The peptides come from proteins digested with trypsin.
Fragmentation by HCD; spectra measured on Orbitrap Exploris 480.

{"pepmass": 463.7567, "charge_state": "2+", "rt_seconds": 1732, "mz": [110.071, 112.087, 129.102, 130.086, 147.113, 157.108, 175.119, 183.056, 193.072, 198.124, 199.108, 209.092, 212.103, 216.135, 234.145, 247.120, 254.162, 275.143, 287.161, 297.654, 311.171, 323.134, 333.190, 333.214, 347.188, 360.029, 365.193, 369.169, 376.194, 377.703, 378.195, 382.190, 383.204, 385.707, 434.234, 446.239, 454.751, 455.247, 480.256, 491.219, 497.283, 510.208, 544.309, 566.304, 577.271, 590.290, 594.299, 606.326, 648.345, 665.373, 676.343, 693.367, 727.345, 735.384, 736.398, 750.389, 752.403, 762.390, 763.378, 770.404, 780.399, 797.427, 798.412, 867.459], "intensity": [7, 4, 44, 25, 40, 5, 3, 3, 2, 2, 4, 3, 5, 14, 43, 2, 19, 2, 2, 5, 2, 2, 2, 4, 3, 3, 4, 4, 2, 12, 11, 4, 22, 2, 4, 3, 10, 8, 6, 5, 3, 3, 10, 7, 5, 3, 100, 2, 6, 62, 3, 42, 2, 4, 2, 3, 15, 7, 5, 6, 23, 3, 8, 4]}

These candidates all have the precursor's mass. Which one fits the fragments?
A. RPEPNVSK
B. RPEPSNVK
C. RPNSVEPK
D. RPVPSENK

A, namely RPEPNVSK. The matched b and y ions number 14 for A, 8 for B, 5 for C and 5 for D.

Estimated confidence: 99%
Ion assignments: 147.11 -> y1 +K | 234.15 -> y2 +S | 333.21 -> y3 +V | 544.31 -> y5 +PN | 770.40 -> y7 +PE | 385.71 -> y7++ | 254.16 -> b2 +RP | 383.20 -> b3 +E | 480.26 -> b4 +P | 594.30 -> b5 +N | 297.65 -> b5++ | 693.37 -> b6 +V | 347.19 -> b6++ | 780.40 -> b7 +S | 129.10 -> y1-H2O | 130.09 -> y1-NH3 | 216.14 -> y2-H2O | 365.19 -> b3-H2O | 577.27 -> b5-NH3 | 676.34 -> b6-NH3 | 762.39 -> b7-H2O | 763.38 -> b7-NH3 | 382.19 -> b7-NH3++ | 566.30 -> a5 | 665.37 -> a6 | 752.40 -> a7 | 454.75 -> prec-H2O++ | 455.25 -> prec-NH3++ | 212.10 -> internal PN | 311.17 -> internal PNV | 112.09 -> Imm-R-NH3